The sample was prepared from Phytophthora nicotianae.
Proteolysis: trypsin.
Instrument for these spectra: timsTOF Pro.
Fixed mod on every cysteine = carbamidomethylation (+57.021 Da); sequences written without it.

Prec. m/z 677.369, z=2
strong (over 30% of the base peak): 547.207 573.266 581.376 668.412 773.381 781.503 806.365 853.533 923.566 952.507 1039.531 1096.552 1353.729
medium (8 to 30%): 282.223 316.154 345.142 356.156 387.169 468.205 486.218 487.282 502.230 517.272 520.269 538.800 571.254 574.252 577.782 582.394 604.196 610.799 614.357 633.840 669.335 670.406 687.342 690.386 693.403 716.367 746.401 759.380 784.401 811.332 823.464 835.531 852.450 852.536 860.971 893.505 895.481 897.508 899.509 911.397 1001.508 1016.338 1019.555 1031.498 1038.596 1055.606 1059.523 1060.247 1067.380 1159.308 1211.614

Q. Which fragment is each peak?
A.
* 581.376 = y5
* 668.412 = y6 +S
* 781.503 = y7 +L
* 852.536 = y8 +A
* 923.566 = y9 +A
* 1038.596 = y10 +D
* 316.154 = b3 +DLS
* 573.266 = b6 +DAA
* 773.381 = b8 +LS
* 345.142 = int SDAA

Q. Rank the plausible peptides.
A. DLSDAALSPLVPR
Match confidence: probable, 90%

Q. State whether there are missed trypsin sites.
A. The peptide contains none.

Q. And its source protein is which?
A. DOD-type homing endonuclease domain-containing protein (L917_19447, W2K628), residues 58 to 70; it is shared, with other genes numbering 4.

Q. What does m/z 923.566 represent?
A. That's y9 at m/z 923.566, in other words the last 9 residues (AALSPLVPR), charge 1+.